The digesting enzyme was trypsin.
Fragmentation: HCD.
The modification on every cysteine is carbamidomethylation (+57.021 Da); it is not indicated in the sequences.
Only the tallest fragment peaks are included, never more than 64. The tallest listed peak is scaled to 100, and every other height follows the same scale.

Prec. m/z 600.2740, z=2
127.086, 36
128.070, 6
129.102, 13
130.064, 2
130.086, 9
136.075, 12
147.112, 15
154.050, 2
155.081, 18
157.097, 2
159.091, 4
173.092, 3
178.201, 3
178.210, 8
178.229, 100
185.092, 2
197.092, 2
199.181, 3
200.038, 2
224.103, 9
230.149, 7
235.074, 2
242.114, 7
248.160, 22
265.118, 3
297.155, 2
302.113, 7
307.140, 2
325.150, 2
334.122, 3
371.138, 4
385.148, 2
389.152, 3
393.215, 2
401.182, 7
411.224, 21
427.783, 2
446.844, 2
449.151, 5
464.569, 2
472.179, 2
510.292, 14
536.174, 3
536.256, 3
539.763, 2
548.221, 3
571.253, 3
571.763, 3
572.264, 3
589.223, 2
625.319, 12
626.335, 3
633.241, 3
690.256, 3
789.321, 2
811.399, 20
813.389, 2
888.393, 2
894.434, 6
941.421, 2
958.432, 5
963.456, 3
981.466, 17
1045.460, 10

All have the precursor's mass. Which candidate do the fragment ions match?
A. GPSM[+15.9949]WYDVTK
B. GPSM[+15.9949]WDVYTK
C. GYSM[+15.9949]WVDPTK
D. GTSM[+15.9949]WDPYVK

Final answer: B, GPSM[+15.9949]WDVYTK. Per candidate, the matched b and y ions number 10 for A, 14 for B, 3 for C and 2 for D.

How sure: secure
Interpreted peaks: {"127.086": "a2", "129.102": "y1-H2O", "130.086": "y1-NH3", "136.075": "imm Y", "147.112": "y1", "155.081": "b2", "157.097": "int(PS-CO)", "159.091": "imm W", "185.092": "int(PS)", "224.103": "b3-H2O", "230.149": "y2-H2O", "235.074": "int(SM[+15.9949])", "242.114": "b3", "248.160": "y2", "265.118": "int(YT)", "302.113": "int(WD)", "325.150": "b4-CH4SO", "334.122": "int(M[+15.9949]W)", "371.138": "b4-H2O", "389.152": "b4", "393.215": "y3-H2O", "401.182": "int(WDV)", "411.224": "y3", "449.151": "int(M[+15.9949]WD)", "510.292": "y4", "539.763": "y9-CH4SO²⁺", "548.221": "int(M[+15.9949]WDV)", "571.763": "y9²⁺", "572.264": "y9²⁺ M+1", "625.319": "y5", "690.256": "b6", "789.321": "b7", "811.399": "y6", "888.393": "b8-CH4SO", "894.434": "y7-CH4SO", "958.432": "y7", "981.466": "y8-CH4SO", "1045.460": "y8"}